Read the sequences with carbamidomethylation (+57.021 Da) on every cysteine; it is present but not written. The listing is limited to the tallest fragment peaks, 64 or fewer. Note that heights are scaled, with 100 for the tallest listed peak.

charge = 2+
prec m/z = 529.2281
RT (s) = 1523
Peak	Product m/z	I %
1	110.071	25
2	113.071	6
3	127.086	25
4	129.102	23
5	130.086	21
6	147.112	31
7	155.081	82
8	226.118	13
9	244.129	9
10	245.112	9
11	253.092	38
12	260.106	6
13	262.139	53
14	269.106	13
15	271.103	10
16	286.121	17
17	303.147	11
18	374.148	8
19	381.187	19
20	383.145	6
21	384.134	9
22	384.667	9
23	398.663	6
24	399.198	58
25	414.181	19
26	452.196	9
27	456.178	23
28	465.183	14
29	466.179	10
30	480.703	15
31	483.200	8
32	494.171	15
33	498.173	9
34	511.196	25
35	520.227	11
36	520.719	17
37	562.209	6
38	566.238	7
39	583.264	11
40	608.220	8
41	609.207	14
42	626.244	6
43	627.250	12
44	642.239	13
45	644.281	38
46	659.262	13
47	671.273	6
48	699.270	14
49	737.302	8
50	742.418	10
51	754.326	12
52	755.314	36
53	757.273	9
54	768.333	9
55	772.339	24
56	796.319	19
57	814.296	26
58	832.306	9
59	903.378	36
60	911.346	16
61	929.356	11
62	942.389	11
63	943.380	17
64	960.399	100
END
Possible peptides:
- PGMQNMHDK 0.99
Modified residues: none
Formula: C42H68N14O14S2
Monoisotopic mass: 1056.4481 Da
Backbone bonds with an ion: 7 of 8
Taxon: Homo sapiens
Residues the ladder does not order: N5-M6
Identified fragments:
  110.07 imm H
  127.09 a2
  129.10 y1-H2O
  130.09 y1-NH3
  147.11 y1
  155.08 b2
  244.13 y2-H2O
  245.11 y2-NH3
  253.09 int HD
  260.11 int MQ
  262.14 y2
  269.11 int MH
  286.12 b3
  374.15 int MQN
  381.19 y3-H2O
  384.13 int MHD
  398.66 b7²⁺
  399.20 y3
  414.18 b4
  452.20 y7²⁺
  456.18 b8²⁺
  480.70 y8²⁺
  498.17 int NMHD
  511.20 b5-NH3
  520.23 parent-H2O²⁺
  520.72 parent-NH3²⁺
  627.25 y5-NH3
  642.24 b6-NH3
  644.28 y5
  659.26 b6
  754.33 y6-H2O
  755.31 y6-NH3
  772.34 y6
  796.32 b7
  903.38 y7
  911.35 b8
  942.39 y8-H2O
  943.38 y8-NH3
  960.40 y8

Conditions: The specimen is from Homo sapiens. Note that fragmentation was by HCD.